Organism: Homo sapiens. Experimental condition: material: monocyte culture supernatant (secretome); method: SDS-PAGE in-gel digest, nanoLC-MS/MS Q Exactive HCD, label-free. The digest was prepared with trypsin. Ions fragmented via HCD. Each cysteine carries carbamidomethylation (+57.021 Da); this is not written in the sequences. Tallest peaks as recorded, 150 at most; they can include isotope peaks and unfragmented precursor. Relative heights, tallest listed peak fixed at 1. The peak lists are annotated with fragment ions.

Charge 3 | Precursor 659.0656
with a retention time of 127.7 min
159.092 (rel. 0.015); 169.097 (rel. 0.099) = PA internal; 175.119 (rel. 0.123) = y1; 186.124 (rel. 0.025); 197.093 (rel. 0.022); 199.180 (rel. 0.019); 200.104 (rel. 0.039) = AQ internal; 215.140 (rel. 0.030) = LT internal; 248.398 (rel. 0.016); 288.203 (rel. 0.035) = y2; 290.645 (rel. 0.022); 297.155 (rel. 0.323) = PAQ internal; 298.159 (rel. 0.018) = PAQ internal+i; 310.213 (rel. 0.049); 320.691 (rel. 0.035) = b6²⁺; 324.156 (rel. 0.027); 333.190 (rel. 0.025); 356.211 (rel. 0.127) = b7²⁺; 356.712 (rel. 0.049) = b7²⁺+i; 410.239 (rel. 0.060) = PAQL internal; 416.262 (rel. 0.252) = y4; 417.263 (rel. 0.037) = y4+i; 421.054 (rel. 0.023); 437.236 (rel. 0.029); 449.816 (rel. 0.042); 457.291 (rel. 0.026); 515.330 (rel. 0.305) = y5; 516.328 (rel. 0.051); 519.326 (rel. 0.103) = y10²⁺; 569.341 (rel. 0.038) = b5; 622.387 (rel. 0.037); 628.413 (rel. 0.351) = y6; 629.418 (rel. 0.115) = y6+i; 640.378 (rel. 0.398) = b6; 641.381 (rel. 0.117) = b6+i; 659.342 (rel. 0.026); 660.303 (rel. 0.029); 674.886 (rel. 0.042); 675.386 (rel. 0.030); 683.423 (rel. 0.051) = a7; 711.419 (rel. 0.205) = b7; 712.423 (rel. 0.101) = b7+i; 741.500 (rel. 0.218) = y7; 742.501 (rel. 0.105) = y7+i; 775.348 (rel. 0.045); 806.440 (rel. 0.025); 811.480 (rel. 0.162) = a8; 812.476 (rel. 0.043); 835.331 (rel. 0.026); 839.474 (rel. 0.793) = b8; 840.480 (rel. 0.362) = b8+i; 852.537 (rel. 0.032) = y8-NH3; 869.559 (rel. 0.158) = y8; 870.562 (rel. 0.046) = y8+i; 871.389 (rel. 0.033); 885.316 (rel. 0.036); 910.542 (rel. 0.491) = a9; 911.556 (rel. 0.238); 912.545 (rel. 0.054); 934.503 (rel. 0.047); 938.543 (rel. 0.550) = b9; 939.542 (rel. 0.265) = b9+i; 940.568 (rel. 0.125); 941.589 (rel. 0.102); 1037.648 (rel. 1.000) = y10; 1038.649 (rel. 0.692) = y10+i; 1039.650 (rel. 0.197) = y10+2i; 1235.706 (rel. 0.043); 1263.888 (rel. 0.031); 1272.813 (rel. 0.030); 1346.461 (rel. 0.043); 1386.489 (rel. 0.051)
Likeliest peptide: [+42.0106]-RLTVGAAQVPAQLLVGALR
Estimated confidence: confident
Not ruled out: none in contention
Modifications: acetylation on the N-terminus | Calculated mass: 1974.1738 Da | Precursor mass error: +0.6 ppm | Explained intensity: 84% | Bond coverage: 12 of 18 | Organism: Homo sapiens | Measured neutral mass: 1974.175 Da | Order not shown by the fragments: R1-G5, P10-A11, G16-A17